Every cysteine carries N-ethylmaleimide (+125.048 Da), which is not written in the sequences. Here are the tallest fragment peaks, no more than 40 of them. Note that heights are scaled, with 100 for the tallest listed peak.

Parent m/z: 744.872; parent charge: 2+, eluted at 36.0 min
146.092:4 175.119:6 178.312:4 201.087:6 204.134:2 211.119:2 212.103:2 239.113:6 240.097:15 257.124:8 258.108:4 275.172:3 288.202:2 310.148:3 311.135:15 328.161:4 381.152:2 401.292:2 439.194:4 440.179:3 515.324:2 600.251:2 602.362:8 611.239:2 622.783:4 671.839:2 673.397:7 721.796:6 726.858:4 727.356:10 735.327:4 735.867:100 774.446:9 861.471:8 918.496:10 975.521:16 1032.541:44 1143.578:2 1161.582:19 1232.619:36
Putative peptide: QQAEGGGSTASNLLR
Conf.: confident
Modified residues: none
Formula: C59H101N21O24
Theoretical neutral mass: 1487.7328 Da
Intensity explained: 87%
Protein match: Ubinuclein middle domain-containing protein (FGENESH: predicted gene_1.498, A0A0K3C7K4)
Position in protein: 582-596
Neutral mass: 1487.729 Da
Identified fragments:
y1	175.12
int AE	201.09
b2-H2O	239.11
b2-NH3	240.10
b2	257.12
int AEG	258.11
y2	288.20
b3-H2O	310.15
b3-NH3	311.14
b3	328.16
b4-H2O	439.19
b4-NH3	440.18
y4	515.32
y5	602.36
b7-NH3	611.24
y14-H2O++	671.84
y6	673.40
precursor-H2O++	735.87
y7	774.45
y8	861.47
y9	918.50
y10	975.52
y11	1032.54
y12-H2O	1143.58
y12	1161.58
y13	1232.62

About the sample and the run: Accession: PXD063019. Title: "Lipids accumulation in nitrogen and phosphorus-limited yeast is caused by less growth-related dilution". The study's record names Yarrowia lipolytica and Rhodotorula toruloides. The sample: strain: IFO0880; material: cells; method: label-free data-dependent acquisition, Orbitrap Fusion Lumos. The digesting enzyme was trypsin. Fragmentation used: HCD.